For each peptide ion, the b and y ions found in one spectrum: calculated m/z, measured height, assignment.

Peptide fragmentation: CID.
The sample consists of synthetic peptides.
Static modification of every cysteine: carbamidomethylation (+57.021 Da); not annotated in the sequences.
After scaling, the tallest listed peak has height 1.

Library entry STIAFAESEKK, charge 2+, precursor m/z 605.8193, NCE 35
189.087 | 0.03 = b2
275.208 | 0.20 = y2
302.171 | 0.10 = b3
346.185 | 0.02 = y6²⁺
373.208 | 0.17 = b4
404.250 | 0.03 = y3
419.719 | 0.04 = y7²⁺
455.237 | 0.15 = y8²⁺
491.282 | 0.25 = y4
511.779 | 0.78 = y9²⁺
520.277 | 0.06 = b5
562.303 | 0.09 = y10²⁺
591.314 | 0.03 = b6
620.325 | 0.23 = y5
691.362 | 0.67 = y6
720.356 | 0.05 = b7
807.388 | 0.02 = b8
838.430 | 1.00 = y7
909.468 | 0.94 = y8
936.431 | 0.07 = b9
1022.552 | 0.20 = y9
1064.526 | 0.06 = b10

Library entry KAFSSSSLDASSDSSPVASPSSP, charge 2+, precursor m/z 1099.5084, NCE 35
347.208 | 0.01 = b3
387.187 | 0.25 = y4
434.240 | 0.01 = b4
474.219 | 0.14 = y5
521.272 | 0.02 = b5
545.257 | 0.04 = y6
608.304 | 0.09 = b6
642.291 | 0.02 = b13²⁺
644.325 | 0.05 = y7
695.336 | 0.09 = b7
729.323 | 0.03 = b15²⁺
741.378 | 0.39 = y8
808.420 | 0.22 = b8
827.384 | 0.03 = b17²⁺
828.410 | 0.06 = y9
906.418 | 0.08 = b19²⁺
915.442 | 0.12 = y10
923.447 | 0.26 = b9
994.484 | 0.28 = b10
998.461 | 0.18 = b21²⁺
1030.469 | 0.16 = y11
1041.977 | 0.58 = b22²⁺
1081.516 | 1.00 = b11
1117.501 | 0.04 = y12
1168.548 | 0.07 = b12
1204.533 | 0.19 = y13
1275.570 | 0.16 = y14
1283.575 | 0.17 = b13
1370.607 | 0.11 = b14
1390.597 | 0.11 = y15
1457.639 | 0.46 = b15
1503.681 | 0.02 = y16
1554.692 | 0.02 = b16
1590.713 | 0.02 = y17
1653.760 | 0.37 = b17
1677.745 | 0.01 = y18
1724.797 | 0.55 = b18
1764.777 | 0.01 = y19
1811.829 | 0.66 = b19
1851.809 | 0.02 = y20
1995.914 | 0.02 = b21
1998.877 | 0.02 = y21

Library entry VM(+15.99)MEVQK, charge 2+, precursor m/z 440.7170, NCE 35
147.113 | 0.07 = y1
247.111 | 0.24 = b2
252.145 | 0.01 = y4²⁺
275.171 | 0.03 = y2
374.240 | 0.07 = y3
378.152 | 0.03 = b3
391.183 | 0.25 = y6²⁺
503.282 | 0.11 = y4
507.194 | 0.05 = b4
606.263 | 0.07 = b5
634.323 | 1.00 = y5
734.321 | 0.08 = b6
781.358 | 0.14 = y6

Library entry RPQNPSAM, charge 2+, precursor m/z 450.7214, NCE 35
150.058 | 0.27 = y1
221.095 | 0.23 = y2
248.635 | 0.01 = b4²⁺
254.161 | 0.09 = b2
297.161 | 0.01 = b5²⁺
308.127 | 0.01 = y3
340.677 | 0.07 = b6²⁺
376.196 | 0.38 = b7²⁺
382.220 | 0.10 = b3
405.180 | 0.30 = y4
496.263 | 0.35 = b4
519.223 | 0.07 = y5
593.315 | 0.02 = b5
647.282 | 0.05 = y6
680.347 | 0.52 = b6
744.334 | 0.01 = y7
751.385 | 1.00 = b7

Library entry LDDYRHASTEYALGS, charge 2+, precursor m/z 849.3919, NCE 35
276.155 | 0.01 = y3
344.145 | 0.01 = b3
347.193 | 0.01 = y4
436.206 | 0.01 = b7²⁺
479.723 | 0.01 = b8²⁺
507.209 | 0.01 = b4
510.256 | 0.02 = y5
518.241 | 0.01 = y10²⁺
530.246 | 0.01 = b9²⁺
594.768 | 0.09 = b10²⁺
596.291 | 0.01 = y11²⁺
639.298 | 0.01 = y6
663.310 | 0.03 = b5
676.299 | 0.26 = b11²⁺
677.823 | 0.04 = y12²⁺
711.818 | 1.00 = b12²⁺
735.336 | 0.06 = y13²⁺
740.346 | 0.02 = y7
768.360 | 0.66 = b13²⁺
792.850 | 0.01 = y14²⁺
796.871 | 0.42 = b14²⁺
800.369 | 0.03 = b6
827.378 | 0.02 = y8
871.406 | 0.07 = b7
898.415 | 0.01 = y9
958.438 | 0.03 = b8
1035.474 | 0.02 = y10
1059.485 | 0.02 = b9
1188.528 | 0.07 = b10
1191.575 | 0.01 = y11
1351.591 | 0.04 = b11
1354.639 | 0.01 = y12
1422.628 | 0.03 = b12
1469.666 | 0.01 = y13
1535.713 | 0.01 = b13
1584.693 | 0.01 = y14